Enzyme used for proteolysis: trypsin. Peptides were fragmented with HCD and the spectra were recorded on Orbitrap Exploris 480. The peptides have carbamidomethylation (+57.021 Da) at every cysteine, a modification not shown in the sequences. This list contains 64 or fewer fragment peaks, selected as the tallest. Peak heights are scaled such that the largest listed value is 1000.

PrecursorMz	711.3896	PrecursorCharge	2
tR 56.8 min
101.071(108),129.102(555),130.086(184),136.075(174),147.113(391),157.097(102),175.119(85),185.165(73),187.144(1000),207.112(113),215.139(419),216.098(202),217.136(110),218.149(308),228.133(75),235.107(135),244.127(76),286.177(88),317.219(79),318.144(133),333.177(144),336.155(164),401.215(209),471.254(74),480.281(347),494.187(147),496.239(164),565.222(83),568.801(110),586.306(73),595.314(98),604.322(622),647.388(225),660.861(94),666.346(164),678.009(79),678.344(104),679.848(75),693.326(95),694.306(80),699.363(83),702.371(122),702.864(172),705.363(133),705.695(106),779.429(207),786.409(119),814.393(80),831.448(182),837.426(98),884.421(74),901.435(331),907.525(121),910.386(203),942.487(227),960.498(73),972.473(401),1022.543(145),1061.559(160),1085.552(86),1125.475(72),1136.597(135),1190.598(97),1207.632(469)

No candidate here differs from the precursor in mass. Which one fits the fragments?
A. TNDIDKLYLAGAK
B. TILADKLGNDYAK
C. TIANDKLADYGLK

Option C, TIANDKLADYGLK. Looking at matched b and y ions, we get 4 for A, 7 for B and 16 for C.

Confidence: very likely
Annotated peaks: y1-H2O 129.10 | y1-NH3 130.09 | imm(Y) 136.08 | y1 147.11 | a2 187.14 | b2 215.14 | int(DK) 244.13 | b3 286.18 | y3 317.22 | int(NDKL) 471.25 | y4 480.28 | y10++ 568.80 | y5 595.31 | y11++ 604.32 | y12++ 660.86 | y6 666.35 | parent-NH3++ 702.86 | y7 779.43 | y8 907.53 | b9 942.49 | y9 1022.54 | y10 1136.60 | y11-NH3 1190.60 | y11 1207.63